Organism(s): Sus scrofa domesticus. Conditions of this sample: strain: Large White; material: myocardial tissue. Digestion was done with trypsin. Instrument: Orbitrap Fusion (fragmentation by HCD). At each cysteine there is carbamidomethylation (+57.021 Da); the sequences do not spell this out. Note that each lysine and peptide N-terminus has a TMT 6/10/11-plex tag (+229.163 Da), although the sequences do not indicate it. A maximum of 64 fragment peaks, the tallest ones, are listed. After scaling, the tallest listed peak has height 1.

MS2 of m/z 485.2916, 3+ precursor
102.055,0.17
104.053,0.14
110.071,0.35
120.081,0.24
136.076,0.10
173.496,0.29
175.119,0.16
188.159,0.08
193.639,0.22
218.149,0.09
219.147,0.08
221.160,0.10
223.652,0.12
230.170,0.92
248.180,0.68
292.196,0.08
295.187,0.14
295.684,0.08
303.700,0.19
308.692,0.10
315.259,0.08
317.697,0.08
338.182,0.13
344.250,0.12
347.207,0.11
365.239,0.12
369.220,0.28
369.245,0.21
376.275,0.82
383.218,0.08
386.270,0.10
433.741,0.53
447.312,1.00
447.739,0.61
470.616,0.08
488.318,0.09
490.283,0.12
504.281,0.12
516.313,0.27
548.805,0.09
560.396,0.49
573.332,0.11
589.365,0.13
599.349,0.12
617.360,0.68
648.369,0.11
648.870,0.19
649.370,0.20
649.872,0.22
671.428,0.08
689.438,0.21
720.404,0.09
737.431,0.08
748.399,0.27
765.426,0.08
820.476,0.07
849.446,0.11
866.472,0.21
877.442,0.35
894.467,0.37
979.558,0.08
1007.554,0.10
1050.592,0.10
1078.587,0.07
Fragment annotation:
* 102.055 = Imm-E
* 104.053 = Imm-M
* 120.081 = Imm-F
* 193.639 = b(1)^2
* 230.170 = tag ion
* 308.692 = b(3)-H2O^2
* 317.697 = b(3)^2
* 376.275 = y(1)
* 383.218 = b(4)^2
* 386.270 = b(1)
* 447.312 = y(2)
* 447.739 = b(5)^2
* 504.281 = b(6)^2
* 516.313 = b(2)-NH3
* 560.396 = y(3)
* 617.360 = b(3)-NH3
* 671.428 = y(4)-H2O
* 689.438 = y(4)
* 737.431 = a(4)
* 748.399 = b(4)-NH3
* 765.426 = b(4)
* 820.476 = y(5)
* 866.472 = a(5)
* 877.442 = b(5)-NH3
* 894.467 = b(5)
* 979.558 = a(6)
* 1007.554 = b(6)
* 1050.592 = y(7)-H2O
* 1078.587 = b(7)
Peptide call: RFTMELAK
P(correct): 0.99
PTMs: only the fixed ones; Formula: C60[13C]8H114N14[15N]2O16S; Theoretical neutral mass: 1452.8529 Da; Share of listed intensity explained: 58%; Cleavages seen: 6 of 7; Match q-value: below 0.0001; Measured neutral mass: 1452.853 Da; Residues the ladder does not order: F2-T3